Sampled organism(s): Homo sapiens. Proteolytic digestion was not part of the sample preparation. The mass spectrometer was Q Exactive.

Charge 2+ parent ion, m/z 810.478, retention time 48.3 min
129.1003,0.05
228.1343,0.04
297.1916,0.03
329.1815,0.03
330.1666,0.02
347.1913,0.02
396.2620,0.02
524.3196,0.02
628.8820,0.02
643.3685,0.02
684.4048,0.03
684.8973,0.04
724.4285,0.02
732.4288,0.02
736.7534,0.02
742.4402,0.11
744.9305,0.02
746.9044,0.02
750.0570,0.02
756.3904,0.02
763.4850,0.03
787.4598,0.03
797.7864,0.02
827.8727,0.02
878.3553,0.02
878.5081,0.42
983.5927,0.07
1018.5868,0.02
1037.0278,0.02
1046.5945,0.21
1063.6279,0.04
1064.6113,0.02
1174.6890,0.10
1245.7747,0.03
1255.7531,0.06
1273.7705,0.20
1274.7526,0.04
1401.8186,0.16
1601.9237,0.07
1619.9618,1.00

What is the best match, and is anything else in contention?
RPLPSVLDPAKVQSL
Confidence in the match: 99%

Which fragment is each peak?
878.51 -> b(8); 1046.59 -> b(10); 1273.77 -> b(12); 1401.82 -> b(13); 742.44 -> y(7); 1174.69 -> b(11); 1255.75 -> b(12)-H2O; 228.13 -> internal VQ; 763.49 -> b(7); 329.18 -> y(3)-H2O; 297.19 -> internal PAK; 524.32 -> internal PAKVQ; 628.88 -> b(12)-NH3++; 396.26 -> internal PAKV; 724.43 -> y(7)-H2O; 347.19 -> y(3); 732.43 -> y(14)++; 330.17 -> y(3)-NH3; 744.93 -> b(14)++

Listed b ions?
b7, b8, b10, b11, b12, b13 and b14.